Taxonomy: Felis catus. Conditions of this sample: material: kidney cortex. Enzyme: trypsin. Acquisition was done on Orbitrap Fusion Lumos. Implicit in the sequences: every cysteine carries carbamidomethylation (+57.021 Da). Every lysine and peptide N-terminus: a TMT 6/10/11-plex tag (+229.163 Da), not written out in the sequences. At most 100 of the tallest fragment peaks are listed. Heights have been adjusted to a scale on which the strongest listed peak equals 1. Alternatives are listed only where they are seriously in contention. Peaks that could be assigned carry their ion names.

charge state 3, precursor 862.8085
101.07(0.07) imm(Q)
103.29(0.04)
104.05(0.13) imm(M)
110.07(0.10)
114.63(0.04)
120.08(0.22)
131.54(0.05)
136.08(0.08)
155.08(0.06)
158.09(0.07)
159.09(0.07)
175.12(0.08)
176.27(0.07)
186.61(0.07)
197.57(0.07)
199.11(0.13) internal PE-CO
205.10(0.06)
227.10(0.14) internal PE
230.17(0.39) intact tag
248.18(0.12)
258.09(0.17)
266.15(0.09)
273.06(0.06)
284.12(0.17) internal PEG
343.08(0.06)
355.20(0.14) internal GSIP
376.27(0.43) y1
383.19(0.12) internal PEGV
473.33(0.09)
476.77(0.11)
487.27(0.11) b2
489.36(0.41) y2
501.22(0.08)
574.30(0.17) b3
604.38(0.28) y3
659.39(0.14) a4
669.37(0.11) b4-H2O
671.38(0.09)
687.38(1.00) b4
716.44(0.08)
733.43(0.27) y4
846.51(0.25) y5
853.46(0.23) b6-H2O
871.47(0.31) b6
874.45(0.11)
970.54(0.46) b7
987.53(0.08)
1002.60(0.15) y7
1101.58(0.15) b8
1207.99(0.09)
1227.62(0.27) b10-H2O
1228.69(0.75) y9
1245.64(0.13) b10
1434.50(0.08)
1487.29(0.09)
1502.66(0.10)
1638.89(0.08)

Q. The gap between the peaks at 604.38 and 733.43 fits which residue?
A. The residue matching the gap of 129.05 is glutamate (E), residue mass 129.04.

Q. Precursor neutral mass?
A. (m/z − 1.00728) × 3 = 2585.404 Da.

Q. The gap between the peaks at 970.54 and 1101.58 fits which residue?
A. The residue mass of methionine (M) is 131.04, which matches the gap of 131.04.

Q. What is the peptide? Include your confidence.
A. EQSLPSVMGSIPEGVLEDIK (99%)

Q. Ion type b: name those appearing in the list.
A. b2, b3, b4, b6, b7, b8 and b10.